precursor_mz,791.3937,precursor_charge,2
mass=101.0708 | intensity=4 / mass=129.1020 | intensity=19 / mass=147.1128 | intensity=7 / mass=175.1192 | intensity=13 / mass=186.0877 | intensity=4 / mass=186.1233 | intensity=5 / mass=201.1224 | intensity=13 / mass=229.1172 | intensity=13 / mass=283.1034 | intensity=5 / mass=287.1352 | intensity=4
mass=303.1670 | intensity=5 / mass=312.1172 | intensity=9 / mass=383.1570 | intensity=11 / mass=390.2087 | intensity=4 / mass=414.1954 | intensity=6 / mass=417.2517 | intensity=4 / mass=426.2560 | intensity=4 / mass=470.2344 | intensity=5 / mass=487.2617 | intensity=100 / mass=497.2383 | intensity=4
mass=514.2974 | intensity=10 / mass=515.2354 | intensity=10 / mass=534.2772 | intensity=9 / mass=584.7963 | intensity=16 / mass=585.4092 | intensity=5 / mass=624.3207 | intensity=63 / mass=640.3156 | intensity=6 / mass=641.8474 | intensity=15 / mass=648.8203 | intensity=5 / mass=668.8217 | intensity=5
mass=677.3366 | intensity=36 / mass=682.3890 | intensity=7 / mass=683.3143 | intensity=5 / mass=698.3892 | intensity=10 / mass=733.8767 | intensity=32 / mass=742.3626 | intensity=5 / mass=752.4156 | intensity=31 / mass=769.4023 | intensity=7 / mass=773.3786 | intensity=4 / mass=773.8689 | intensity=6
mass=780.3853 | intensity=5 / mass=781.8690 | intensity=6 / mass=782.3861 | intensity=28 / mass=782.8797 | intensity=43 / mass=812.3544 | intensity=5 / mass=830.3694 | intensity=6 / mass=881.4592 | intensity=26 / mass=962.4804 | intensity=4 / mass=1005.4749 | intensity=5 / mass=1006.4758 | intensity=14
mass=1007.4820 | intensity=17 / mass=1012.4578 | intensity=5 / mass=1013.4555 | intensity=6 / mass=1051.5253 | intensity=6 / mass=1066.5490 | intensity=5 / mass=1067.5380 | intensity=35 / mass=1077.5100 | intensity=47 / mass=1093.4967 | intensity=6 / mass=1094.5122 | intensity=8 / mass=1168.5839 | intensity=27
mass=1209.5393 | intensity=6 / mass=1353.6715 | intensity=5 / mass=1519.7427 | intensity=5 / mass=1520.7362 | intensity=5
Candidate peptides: {"DLGQTWEKHPTNR": "99%"}
Modifications: none
Mass error: +2.1 ppm
Share of listed intensity explained: 70%
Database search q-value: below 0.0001
Source protein: exo-alpha-sialidase (Amuc_1835, B2UN42)
Species: Akkermansia muciniphila
Measured neutral mass: 1580.773 Da
Order not shown by the fragments: T11-N12
Labelled peaks: 487.26: y4, 624.32: y5, 1077.51: b9-H2O, 782.88: p-NH3(2+), 677.34: y11(2+), 1067.54: y8, 733.88: y12(2+), 752.42: y6, 782.39: p-H2O(2+), 1168.58: y9, 881.46: y7, 584.80: y9(2+), 201.12: a2, 175.12: y1, 229.12: b2, 534.28: y8(2+), 640.32: y10-NH3(2+), 830.37: b7, 414.20: b4, 648.82: y10(2+), 470.23: y4-NH3, 1353.67: y11, 668.82: y11-NH3(2+), 683.31: b6-H2O, 812.35: b7-H2O, 497.24: b5-H2O, 390.21: y3, 287.14: internal GQT, 186.09: internal GQ, 101.07: imm(Q)

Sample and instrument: The sample was taken from Akkermansia muciniphila ATCC BAA-835. Sample conditions: strain: MucT (ATCC BAA-835); material: cells; medium: basal medium; treatment: vehicle control; time: 21 h. Cleavage enzyme: trypsin. The instrument was Orbitrap Exploris 480, and the fragmentation method was HCD.